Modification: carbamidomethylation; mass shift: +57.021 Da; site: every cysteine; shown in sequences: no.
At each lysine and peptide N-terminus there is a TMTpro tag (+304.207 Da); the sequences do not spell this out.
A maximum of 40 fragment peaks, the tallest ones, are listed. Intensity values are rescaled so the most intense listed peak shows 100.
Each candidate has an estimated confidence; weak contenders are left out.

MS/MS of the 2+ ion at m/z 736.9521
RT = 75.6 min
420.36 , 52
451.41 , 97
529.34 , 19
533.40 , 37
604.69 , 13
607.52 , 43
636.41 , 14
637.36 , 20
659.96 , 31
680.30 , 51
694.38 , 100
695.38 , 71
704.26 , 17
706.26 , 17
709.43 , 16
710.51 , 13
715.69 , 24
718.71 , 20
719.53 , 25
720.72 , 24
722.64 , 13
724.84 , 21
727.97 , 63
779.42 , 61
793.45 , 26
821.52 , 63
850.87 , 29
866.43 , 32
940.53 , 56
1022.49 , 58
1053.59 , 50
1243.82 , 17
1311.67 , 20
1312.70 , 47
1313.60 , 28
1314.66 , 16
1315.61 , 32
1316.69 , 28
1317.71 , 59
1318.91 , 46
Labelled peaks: 451.41 (y1), 607.52 (y3), 694.38 (y4), 793.45 (y5), 940.53 (y6), 1053.59 (y7), 420.36 (b1), 533.40 (b2), 680.30 (b3), 779.42 (b4), 866.43 (b5), 1022.49 (b7), 727.97 (prec-H2O^2)
Interpretation: DIFVSGVK
Est. probability: 0.99
Other contenders: n/a
Modified residues: only the fixed ones
Elemental formula: C56[13C]14H115N11[15N]4O18
Error: +0.1 ppm
Intensity explained: 49%
Bonds covered: 6 of 7
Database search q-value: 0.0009
From protein: S-adenosyl-L-methionine-dependent tRNA 4-demethylwyosine synthase TYW1 (TYW1, Q9NV66)
Neutral mass: 1471.890 Da

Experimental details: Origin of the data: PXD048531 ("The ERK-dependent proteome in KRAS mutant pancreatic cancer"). The biological source of the sample is Homo sapiens. Urea lysis, reduction/alkylation, LysC/trypsin digestion, TMTpro 16-plex labelling, high-pH RP fractionation (24 proteome fractions; Fe-NTA then TiO2 phosphoenrichment), nanoLC C18 120 min on Orbitrap Fusion Lumos, SPS-MS3 for proteome, HCD MS2 for phosphoproteome. Sample details: material: cultured cells; health: pancreatic ductal adenocarcinoma (KRAS mutant); extract: total peptides (global proteome); multiplexed conditions: SCH772984 1 uM vs vehicle (DMSO), 1 h and 24 h; fraction: 15. Enzymatic digestion was performed using trypsin. For these measurements the instrument was Orbitrap Fusion Lumos and fragmentation was done by CID. Fragments were measured at unit resolution, so match them within 0.5 m/z.